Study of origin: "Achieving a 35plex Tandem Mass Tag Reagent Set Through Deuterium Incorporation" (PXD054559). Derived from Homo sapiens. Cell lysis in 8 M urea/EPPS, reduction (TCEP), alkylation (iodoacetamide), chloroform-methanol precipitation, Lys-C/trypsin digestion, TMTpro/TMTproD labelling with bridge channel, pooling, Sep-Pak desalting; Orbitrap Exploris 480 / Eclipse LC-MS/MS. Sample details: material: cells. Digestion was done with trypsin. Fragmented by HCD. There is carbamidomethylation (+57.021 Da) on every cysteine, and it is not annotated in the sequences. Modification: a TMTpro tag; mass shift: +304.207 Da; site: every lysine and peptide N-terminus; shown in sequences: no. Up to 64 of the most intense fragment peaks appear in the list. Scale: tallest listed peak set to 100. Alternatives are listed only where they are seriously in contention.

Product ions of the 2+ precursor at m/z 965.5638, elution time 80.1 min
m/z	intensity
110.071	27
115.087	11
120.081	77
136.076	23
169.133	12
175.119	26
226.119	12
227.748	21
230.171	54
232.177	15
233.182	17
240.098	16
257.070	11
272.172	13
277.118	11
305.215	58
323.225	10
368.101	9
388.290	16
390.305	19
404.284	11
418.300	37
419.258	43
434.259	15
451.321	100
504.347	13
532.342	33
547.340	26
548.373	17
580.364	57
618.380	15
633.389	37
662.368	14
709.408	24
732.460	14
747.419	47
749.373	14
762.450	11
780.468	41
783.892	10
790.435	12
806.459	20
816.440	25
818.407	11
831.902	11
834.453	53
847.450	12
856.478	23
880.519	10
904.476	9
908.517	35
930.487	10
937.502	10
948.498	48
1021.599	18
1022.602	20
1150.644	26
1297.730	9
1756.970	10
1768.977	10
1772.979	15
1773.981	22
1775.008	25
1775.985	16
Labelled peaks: immonium F 120.081; tag ion 305.215; b1 419.258; y1 451.321; a2 504.347; b2 532.342; y2 580.364; b3 633.389; b4-18 762.450; a5 880.519; b5 908.517; b6 1021.599; y6 1022.602; b7 1150.644; y8 1297.730
Candidate peptides:
#1 NLTFQLESLEK (prob. 99%)
Formula: C75[13C]14H146N16[15N]4O26
Theoretical neutral mass: 1929.1068 Da
Precursor mass error: +3.2 ppm
Explained intensity: 36%
Cleavages seen: 8 of 10
Organism: Homo sapiens
Measured neutral mass: 1929.113 Da